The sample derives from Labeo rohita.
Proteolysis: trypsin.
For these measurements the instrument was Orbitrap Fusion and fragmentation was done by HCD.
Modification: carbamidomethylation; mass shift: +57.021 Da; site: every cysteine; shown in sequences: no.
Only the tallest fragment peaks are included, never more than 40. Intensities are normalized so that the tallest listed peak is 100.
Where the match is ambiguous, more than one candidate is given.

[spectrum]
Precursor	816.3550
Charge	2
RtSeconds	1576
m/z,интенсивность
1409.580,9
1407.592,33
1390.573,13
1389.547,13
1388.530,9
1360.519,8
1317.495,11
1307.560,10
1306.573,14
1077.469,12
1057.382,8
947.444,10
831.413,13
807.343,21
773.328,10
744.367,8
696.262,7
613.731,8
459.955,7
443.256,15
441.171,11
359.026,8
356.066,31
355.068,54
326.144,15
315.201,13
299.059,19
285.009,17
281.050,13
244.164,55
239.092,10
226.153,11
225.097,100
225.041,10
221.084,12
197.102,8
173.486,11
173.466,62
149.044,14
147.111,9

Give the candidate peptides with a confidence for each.
1) SHTDNMDSSVDQAPK - confident

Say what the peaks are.
147.111 y1; 197.102 a2; 225.097 b2; 226.153 y2-H2O; 244.164 y2; 315.201 y3; 326.144 b3; 441.171 b4; 443.256 y4; 807.343 parent-H2O(2+); 831.413 y8; 1057.382 b10-NH3; 1077.469 y10; 1317.495 b12; 1388.530 b13; 1390.573 y13-NH3; 1407.592 y13